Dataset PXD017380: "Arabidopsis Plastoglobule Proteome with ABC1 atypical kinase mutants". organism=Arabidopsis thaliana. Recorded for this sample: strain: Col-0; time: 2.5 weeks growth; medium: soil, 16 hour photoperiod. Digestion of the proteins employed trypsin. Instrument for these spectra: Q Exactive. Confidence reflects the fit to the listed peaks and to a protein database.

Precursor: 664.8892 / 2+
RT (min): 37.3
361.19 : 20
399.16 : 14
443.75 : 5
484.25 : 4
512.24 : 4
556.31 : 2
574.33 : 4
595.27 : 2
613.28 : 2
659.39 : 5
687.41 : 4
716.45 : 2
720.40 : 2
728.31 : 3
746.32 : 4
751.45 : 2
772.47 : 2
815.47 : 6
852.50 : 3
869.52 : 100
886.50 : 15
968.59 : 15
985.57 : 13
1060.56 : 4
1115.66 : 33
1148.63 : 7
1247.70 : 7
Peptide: NVFVPLTVGGGIR
Estimated confidence: highly likely, 90%
PTMs: none; Calculated monoisotopic mass: 1327.7612 Da; Precursor error: +2.0 ppm; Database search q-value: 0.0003; Observed mass: 1327.764 Da; Residues the ladder does not order: N1-V2, T7-R13
Fragment assignments: 659.39 y7 | 772.47 y8 | 869.52 y9 | 968.59 y10 | 1115.66 y11 | 361.19 b3 | 852.50 b8-18